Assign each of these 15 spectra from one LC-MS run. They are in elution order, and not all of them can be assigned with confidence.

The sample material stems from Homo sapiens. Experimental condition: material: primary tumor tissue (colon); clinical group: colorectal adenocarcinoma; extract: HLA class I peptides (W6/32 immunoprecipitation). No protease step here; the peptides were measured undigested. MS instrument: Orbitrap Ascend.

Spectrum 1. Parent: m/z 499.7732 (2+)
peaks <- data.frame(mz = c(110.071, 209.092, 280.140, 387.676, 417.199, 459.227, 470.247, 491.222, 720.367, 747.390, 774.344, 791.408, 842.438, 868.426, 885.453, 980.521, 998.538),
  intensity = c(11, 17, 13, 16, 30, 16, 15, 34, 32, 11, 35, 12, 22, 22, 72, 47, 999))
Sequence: RPEEAGRAL (confidence 0.60)
Neutral mass: 997.532 Da
Fragment ions:
998.538: p
842.438: y8

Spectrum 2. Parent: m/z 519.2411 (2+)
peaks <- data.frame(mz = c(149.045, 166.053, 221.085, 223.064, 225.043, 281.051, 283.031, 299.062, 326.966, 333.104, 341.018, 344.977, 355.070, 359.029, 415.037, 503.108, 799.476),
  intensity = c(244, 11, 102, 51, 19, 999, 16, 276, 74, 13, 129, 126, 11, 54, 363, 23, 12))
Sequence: KPFPNSNSM(ox) (confidence 0.60)
Neutral mass: 1036.468 Da
Fragment ions:
166.053: y1

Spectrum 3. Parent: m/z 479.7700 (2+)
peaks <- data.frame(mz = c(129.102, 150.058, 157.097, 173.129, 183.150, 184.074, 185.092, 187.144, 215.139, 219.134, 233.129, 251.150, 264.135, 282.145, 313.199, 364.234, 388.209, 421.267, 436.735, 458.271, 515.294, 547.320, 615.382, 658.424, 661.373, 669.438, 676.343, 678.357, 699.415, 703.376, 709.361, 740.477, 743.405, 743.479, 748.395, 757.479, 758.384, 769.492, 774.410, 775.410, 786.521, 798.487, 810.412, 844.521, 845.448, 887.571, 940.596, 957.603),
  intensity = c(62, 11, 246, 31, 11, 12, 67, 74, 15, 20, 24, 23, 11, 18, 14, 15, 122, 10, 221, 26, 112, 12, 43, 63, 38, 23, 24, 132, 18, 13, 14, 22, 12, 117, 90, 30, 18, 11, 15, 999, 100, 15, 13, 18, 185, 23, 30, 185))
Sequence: LPSNATRSL (confidence 0.90)
Bond coverage: 4 of 8
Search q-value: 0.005
Neutral mass: 957.525 Da
Fragment ions:
845.448: y8
748.395: y7
458.271: y4-H2O
219.134: y2
810.412: b8-NH3
547.320: y5
183.150: a2

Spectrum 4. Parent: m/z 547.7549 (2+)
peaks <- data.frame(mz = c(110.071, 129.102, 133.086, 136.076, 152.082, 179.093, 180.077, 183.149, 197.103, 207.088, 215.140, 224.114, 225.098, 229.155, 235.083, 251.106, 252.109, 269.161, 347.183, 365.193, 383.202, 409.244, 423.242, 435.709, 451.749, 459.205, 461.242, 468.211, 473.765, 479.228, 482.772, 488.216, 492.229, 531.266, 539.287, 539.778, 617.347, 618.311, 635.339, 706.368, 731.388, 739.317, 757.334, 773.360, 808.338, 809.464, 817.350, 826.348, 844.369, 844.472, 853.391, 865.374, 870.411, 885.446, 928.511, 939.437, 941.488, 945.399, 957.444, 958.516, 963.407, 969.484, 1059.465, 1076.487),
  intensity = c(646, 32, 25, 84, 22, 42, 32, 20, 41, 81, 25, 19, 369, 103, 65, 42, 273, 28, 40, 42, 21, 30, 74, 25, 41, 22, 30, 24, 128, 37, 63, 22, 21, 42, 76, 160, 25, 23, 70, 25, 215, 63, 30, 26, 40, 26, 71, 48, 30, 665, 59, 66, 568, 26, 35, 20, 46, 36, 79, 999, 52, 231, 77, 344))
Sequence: HSPGFGENHL (confidence 0.99)
Bond coverage: 6 of 9
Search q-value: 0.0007
Neutral mass: 1093.495 Da
Fragment ions:
110.071: imm(H)
870.411: y8
225.098: b2
207.088: b2-H2O
957.444: y9
853.391: y8-NH3
963.407: b9
826.348: b8
197.103: a2
808.338: b8-H2O
479.228: y9(2+)
945.399: b9-H2O
269.161: y2
773.360: y7
435.709: y8(2+)
488.216: PGFGE internal
383.202: y3
939.437: y9-H2O
Likely interfering peptide: HNINRPLTM, charge 2, m/z 548.29; its peaks: y2 251.106, b2 252.109, b3 365.193, y4 461.242, y5 617.347, b5 635.339, y6 731.388, y7 844.472, y8 958.516

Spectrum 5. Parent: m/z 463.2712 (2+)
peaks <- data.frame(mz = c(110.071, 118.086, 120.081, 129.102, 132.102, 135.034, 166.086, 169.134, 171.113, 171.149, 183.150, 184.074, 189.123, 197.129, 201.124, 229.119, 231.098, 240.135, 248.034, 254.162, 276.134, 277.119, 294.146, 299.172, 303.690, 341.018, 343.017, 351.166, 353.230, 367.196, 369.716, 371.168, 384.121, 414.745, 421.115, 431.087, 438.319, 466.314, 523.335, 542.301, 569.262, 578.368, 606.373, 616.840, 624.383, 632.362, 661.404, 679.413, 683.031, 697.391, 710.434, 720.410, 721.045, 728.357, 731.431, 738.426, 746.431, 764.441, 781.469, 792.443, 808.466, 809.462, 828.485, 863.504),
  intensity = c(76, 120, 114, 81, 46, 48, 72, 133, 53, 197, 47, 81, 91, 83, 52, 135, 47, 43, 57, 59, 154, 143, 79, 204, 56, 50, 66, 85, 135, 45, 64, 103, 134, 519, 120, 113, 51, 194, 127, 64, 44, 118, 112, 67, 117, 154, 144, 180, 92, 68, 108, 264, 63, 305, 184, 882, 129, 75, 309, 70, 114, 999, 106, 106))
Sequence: PPVSKGIEV (confidence 0.85)
Bond coverage: 5 of 8
Neutral mass: 924.528 Da
Fragment ions:
414.745: y8(2+)
731.431: y7
679.413: b7
632.362: y6
661.404: b7-H2O
229.119: y2-H2O
118.086: y1
828.485: y8
Likely interfering peptide: RPVIGTNAV, charge 2, m/z 463.77; its peaks: y2 189.123, b2 254.162, b3 353.230, b4 466.314, b5 523.335, b6 624.383, b7 738.426, b8 809.462

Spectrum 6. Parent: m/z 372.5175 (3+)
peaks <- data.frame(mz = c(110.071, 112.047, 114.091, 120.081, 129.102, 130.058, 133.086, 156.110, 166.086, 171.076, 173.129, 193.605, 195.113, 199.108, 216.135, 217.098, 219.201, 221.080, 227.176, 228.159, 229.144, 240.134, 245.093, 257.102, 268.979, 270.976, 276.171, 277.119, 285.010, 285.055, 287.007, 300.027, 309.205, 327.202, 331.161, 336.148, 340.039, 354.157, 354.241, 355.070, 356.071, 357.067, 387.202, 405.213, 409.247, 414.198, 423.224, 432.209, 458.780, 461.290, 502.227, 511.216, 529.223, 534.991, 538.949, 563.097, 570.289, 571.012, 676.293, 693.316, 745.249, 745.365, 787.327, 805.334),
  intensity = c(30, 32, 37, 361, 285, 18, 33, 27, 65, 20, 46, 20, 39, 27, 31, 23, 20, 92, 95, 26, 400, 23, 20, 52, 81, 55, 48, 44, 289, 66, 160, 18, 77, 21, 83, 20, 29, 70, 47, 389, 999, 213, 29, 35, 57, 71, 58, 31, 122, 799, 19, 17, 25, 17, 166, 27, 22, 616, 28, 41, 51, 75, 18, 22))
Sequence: KSDTNFKEF (confidence 0.90)
Bond coverage: 6 of 8
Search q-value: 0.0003
Neutral mass: 1114.531 Da
Fragment ions:
120.081: imm(F)
331.161: b3
414.198: b4-H2O
166.086: y1
423.224: y3
277.119: y2-H2O
693.316: b6
405.213: y3-H2O
432.209: b4
216.135: b2
676.293: b6-NH3
199.108: b2-NH3
529.223: b5-NH3
570.289: y4

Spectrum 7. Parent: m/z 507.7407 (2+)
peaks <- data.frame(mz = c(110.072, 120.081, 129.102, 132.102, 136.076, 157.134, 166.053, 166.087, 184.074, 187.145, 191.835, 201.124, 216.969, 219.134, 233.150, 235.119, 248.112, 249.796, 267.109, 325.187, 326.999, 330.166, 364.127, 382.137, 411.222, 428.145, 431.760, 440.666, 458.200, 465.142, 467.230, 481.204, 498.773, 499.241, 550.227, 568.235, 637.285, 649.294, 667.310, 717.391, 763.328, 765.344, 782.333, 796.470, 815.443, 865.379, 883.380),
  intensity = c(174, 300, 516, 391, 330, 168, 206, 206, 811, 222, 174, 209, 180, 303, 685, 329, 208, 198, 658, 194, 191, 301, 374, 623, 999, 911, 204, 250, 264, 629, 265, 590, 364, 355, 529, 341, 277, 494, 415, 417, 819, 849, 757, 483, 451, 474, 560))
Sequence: EHDVSVDTI (confidence 0.99)
Bond coverage: 7 of 8
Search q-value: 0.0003
Neutral mass: 1013.467 Da
Fragment ions:
782.333: b7
233.150: y2
267.109: b2
382.137: b3
481.204: b4
883.380: b8
550.227: b5-H2O
649.294: b6-H2O
667.310: b6
132.102: y1
364.127: b3-H2O
568.235: b5
330.166: y3-H2O
110.072: imm(H)

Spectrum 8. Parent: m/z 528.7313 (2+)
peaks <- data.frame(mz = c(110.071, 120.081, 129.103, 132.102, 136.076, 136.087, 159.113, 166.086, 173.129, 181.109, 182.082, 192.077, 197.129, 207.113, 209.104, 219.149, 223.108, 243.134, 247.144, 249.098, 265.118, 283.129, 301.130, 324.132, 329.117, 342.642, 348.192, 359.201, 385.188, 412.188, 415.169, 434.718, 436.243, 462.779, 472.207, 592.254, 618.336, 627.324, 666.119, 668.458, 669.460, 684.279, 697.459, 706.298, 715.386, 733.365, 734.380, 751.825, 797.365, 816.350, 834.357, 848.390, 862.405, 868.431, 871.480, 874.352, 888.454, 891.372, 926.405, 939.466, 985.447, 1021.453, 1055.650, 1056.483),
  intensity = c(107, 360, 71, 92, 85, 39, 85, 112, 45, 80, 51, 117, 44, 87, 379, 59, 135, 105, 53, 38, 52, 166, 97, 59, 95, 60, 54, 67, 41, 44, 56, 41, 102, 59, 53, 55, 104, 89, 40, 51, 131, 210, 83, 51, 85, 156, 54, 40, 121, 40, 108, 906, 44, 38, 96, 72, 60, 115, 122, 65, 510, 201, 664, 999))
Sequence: YHSGFNQGF (confidence 0.99)
Bond coverage: 5 of 8
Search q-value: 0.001
Neutral mass: 1055.448 Da
Fragment ions:
120.081: imm(F)
223.108: y2
891.372: b8
166.086: y1
834.357: b7
110.071: imm(H)
301.130: b2
136.076: imm(Y)
874.352: b8-NH3
592.254: b5
706.298: b6
816.350: b7-H2O
Likely interfering peptide: AHDDGRWSL, charge 2, m/z 528.75; its peaks: y1 132.102, b2 209.104, b3 324.132, y5 618.336, y6 733.365, y7 848.390, y8 985.447

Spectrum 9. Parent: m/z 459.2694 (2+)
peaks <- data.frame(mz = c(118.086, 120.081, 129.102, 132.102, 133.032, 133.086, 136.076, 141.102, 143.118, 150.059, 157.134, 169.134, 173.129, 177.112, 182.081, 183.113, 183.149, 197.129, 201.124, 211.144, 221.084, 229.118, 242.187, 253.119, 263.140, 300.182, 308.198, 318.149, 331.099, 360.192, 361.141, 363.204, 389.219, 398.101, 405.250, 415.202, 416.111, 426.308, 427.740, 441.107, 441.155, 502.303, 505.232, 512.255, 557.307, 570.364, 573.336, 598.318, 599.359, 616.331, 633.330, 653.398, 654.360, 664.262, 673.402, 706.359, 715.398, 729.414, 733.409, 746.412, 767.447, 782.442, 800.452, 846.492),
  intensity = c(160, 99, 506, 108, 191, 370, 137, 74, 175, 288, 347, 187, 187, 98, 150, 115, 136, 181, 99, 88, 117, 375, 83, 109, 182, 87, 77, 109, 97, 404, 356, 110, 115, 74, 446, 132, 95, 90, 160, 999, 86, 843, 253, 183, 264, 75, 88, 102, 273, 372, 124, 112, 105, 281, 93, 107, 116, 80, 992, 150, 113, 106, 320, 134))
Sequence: ALKLGSTEV (confidence 0.99)
Bond coverage: 5 of 8
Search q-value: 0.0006
Neutral mass: 916.524 Da
Fragment ions:
733.409: y7
229.118: y2-H2O
157.134: a2
800.452: b8
118.086: y1
846.492: y8
715.398: y7-H2O
653.398: b7-H2O
782.442: b8-H2O
426.308: b4
570.364: b6
Likely interfering peptide: IPPPPPPAM, charge 2, m/z 458.75; its peaks: y1 150.059, b2 211.144, b3 308.198, y3 318.149, b4 405.250, y4 415.202, b5 502.303, y5 512.255, b6 599.359, y7 706.359, b8 767.447

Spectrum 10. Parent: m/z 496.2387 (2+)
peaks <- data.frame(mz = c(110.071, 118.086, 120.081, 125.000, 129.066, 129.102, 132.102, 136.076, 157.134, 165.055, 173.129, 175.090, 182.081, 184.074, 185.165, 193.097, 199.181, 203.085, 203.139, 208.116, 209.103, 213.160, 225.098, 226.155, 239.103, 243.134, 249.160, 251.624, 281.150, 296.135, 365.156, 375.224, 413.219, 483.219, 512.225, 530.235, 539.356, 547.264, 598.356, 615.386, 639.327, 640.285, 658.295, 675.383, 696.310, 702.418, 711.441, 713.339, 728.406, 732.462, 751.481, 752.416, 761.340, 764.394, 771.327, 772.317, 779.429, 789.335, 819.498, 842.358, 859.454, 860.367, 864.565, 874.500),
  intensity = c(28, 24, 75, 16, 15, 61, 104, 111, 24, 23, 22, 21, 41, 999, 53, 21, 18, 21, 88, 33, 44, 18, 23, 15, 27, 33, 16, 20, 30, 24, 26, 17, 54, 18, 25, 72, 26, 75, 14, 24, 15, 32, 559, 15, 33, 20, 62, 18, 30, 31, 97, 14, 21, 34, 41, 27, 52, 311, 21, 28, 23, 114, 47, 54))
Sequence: AHSSFQMAL (confidence 0.99)
Bond coverage: 6 of 8
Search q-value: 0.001
Neutral mass: 990.463 Da
Fragment ions:
658.295: b6
789.335: b7
860.367: b8
132.102: y1
203.139: y2
120.081: imm(F)
530.235: b5
209.103: b2
771.327: b7-H2O
640.285: b6-H2O
842.358: b8-H2O
110.071: imm(H)
365.156: b4-H2O
512.225: b5-H2O
296.135: b3
761.340: a7

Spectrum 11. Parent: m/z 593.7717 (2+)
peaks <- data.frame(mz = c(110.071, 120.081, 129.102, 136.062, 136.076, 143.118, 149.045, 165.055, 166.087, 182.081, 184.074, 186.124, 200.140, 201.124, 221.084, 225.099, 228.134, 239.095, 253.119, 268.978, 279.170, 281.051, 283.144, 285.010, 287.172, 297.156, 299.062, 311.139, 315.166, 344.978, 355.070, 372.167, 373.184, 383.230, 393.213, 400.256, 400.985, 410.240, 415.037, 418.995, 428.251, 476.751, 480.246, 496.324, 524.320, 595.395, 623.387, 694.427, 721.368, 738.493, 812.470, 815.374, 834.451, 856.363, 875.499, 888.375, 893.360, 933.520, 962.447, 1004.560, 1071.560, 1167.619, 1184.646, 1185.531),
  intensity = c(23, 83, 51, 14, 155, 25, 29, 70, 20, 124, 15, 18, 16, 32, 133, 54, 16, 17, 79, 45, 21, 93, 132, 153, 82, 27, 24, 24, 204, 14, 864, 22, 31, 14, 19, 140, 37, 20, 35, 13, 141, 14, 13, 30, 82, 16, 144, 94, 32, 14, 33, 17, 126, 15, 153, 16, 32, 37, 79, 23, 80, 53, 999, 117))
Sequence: SHFFMGGEKF (confidence 0.90)
Bond coverage: 5 of 9
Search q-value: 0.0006
Neutral mass: 1185.529 Da
Fragment ions:
120.081: imm(F)
962.447: y8
225.099: b2
893.360: b8
110.071: imm(H)
372.167: b3
166.087: y1
815.374: y7
480.246: y4

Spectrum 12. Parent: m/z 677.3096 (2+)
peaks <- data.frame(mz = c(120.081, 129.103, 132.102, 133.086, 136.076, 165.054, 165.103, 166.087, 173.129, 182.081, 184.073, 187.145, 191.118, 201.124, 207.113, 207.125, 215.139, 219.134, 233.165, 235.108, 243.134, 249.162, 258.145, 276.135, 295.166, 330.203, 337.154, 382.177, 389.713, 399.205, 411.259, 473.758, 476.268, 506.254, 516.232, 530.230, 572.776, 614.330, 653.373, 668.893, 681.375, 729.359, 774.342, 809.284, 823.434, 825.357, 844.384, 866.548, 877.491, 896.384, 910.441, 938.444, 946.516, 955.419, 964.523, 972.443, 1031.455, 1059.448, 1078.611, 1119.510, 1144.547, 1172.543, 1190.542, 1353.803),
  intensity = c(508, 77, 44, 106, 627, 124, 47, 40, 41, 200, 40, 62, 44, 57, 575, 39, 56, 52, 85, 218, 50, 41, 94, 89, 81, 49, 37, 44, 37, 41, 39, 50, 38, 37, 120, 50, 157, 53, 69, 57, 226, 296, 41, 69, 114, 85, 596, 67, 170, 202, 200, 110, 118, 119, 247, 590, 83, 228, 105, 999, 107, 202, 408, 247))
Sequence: YAFQDDRYLY (confidence 0.99)
Bond coverage: 9 of 9
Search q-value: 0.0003
Neutral mass: 1352.605 Da
Fragment ions:
1119.510: y8
136.076: imm(Y)
844.384: y6
972.443: y7
207.113: a2
120.081: imm(F)
1190.542: y9
729.359: y5
1059.448: b8
235.108: b2
896.384: b7
1172.543: b9
182.081: y1
955.419: y7-NH3
1144.547: a9
276.135: FQ internal
1031.455: a8
295.166: y2
614.330: y4
530.230: b8(2+)
382.177: b3

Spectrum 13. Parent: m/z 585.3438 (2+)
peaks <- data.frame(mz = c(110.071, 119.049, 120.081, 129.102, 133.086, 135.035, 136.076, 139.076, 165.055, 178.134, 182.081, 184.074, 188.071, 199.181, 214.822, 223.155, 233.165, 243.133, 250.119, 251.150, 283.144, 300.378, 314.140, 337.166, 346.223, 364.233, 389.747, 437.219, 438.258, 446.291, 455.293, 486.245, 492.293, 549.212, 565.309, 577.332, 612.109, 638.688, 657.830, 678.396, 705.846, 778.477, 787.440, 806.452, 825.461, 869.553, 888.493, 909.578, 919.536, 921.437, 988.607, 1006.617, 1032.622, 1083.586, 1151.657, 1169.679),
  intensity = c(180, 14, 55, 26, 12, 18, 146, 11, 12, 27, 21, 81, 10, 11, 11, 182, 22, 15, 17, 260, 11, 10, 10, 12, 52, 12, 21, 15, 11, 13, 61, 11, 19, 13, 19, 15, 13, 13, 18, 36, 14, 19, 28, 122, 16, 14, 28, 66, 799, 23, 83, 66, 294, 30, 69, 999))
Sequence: LHLQLIRNY (confidence 0.98)
Bond coverage: 5 of 8
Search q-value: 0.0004
Neutral mass: 1168.673 Da
Fragment ions:
1169.679: p
919.536: y7
251.150: b2
223.155: a2
110.071: imm(H)
136.076: imm(Y)
806.452: y6
988.607: b8
346.223: b3-H2O
678.396: y5
182.081: y1
492.293: b4
565.309: y4
364.233: b3

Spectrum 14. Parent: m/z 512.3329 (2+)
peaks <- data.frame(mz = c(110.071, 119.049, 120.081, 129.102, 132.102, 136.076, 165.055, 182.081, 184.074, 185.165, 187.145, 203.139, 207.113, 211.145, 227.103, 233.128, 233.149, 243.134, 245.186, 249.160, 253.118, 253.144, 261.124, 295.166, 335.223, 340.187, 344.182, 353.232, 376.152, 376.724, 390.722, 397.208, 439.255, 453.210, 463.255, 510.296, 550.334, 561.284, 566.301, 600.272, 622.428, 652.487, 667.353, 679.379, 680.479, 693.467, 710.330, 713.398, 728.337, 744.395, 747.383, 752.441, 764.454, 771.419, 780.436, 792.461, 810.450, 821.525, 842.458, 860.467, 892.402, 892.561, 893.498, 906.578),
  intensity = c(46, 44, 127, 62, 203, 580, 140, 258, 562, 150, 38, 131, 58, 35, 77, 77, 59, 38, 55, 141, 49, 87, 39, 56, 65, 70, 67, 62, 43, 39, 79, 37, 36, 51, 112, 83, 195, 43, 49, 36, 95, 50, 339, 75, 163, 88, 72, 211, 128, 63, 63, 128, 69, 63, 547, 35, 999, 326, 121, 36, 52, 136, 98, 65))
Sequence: KPGLLLAQAL (confidence 0.90)
Bond coverage: 4 of 9
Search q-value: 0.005
Neutral mass: 1022.651 Da
Fragment ions:
821.525: b8
132.102: y1
892.561: b9
203.139: y2
622.428: b6
693.467: b7

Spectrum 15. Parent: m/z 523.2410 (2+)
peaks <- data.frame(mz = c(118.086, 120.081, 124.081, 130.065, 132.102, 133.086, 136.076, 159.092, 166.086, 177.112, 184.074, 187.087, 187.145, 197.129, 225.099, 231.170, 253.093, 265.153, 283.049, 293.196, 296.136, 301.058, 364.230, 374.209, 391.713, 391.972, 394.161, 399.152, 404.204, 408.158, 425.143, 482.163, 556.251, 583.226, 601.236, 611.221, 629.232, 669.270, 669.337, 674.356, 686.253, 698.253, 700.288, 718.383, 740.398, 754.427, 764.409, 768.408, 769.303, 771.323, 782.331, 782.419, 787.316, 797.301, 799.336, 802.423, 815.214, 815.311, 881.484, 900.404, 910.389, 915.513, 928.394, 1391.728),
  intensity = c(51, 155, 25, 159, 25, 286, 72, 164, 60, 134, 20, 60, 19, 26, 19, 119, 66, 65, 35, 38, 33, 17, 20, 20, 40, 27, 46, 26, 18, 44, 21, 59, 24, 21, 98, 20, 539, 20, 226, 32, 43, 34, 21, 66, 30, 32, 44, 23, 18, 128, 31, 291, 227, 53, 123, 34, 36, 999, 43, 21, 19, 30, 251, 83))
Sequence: DHDGGFWLV (confidence 0.99)
Bond coverage: 6 of 8
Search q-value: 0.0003
Neutral mass: 1044.467 Da
Fragment ions:
815.311: b7
629.232: b6
928.394: b8
787.316: a7
159.092: imm(W)
120.081: imm(F)
231.170: y2
601.236: a6
253.093: b2
482.163: b5
797.301: b7-H2O
118.086: y1
408.158: b7(2+)
399.152: b7-H2O(2+)
900.404: a8
425.143: b4
611.221: b6-H2O
910.389: b8-H2O
225.099: a2
Likely interfering peptide: SHAPYLLVF, charge 2, m/z 523.79; its peaks: y1 166.086, y2 265.153, b3 296.136, b5 556.251, b6 669.337, b7 782.419, b8 881.484